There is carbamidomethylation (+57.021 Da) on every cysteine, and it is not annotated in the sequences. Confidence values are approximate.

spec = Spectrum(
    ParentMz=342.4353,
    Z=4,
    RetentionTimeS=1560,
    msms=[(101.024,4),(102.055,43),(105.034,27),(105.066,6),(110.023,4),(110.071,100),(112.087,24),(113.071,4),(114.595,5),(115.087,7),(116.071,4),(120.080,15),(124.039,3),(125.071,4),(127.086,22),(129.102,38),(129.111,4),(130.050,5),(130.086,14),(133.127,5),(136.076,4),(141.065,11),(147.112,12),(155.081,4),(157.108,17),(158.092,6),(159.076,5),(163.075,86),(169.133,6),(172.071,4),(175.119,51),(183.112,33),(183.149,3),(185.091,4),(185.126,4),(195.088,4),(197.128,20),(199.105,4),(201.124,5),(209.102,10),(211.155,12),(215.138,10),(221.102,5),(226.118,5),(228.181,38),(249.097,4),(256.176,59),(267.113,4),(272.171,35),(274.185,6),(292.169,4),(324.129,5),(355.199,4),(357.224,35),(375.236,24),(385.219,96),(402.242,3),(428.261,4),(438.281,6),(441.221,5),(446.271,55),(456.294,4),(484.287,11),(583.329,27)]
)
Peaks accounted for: y1 at 175.119; y2 at 274.185; y3 at 375.236; y4 at 446.271; y5 at 583.329; y5++ at 292.169; b2 at 256.176; b3 at 385.219; b4 at 484.287; y1-H2O at 157.108; y1-NH3 at 158.092; y4-H2O at 428.261; b2-NH3++ at 120.080; a2 at 228.181; a3 at 357.224; a4 at 456.294; NG internal at 172.071; TV-H2O internal at 183.112; TV internal at 201.124; HA internal at 209.102; GEH internal at 324.129; E immonium at 102.055; H immonium at 110.071; R-NH3 immonium at 112.087
Ranking: {"RVEVNGEHATVR": "99%"}
Chemical formula: C56H95N21O19; Protein: Tubulin-specific chaperone E (TBCE, Q15813); Location: 13-24; Organism: Homo sapiens; Residues the ladder does not order: R1-V2, N5-E7

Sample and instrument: Source species: Homo sapiens. Experimental condition: material: cultured cells; fraction: HILIC fraction 13. Protease used: trypsin. Fragmentation by HCD.